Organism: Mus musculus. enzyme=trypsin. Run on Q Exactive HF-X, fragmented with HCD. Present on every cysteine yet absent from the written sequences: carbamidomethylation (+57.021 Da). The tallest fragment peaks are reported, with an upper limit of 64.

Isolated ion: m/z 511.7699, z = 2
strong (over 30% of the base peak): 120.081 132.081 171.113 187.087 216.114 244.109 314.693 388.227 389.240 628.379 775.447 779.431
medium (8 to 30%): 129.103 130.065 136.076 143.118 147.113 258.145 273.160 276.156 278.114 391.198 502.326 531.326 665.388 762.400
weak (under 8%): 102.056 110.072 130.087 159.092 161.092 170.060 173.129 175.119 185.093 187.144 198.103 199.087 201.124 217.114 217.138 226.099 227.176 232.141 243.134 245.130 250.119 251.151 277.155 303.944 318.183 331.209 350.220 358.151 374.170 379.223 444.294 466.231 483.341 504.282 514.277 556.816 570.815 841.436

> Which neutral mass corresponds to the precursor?
Taking the proton mass 1.00728 off the m/z and then multiplying by 2 gives 1021.525 Da.

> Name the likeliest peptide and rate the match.
GWNYILEK 0.99

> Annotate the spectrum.
immonium E 102.06 | y1-H2O 129.10 | y1-NH3 130.09 | immonium Y 136.08 | y1 147.11 | immonium W 159.09 | a2 216.11 | b2-H2O 226.10 | b2 244.11 | y2-H2O 258.15 | y2 276.16 | b3 358.15 | y3 389.24 | int NYI 391.20 | y4 502.33 | int NYIL 504.28 | y5 665.39 | y6-NH3 762.40 | y6 779.43

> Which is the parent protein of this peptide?
Nicotinamide phosphoribosyltransferase (Nampt, Q99KQ4), residues 100 to 107.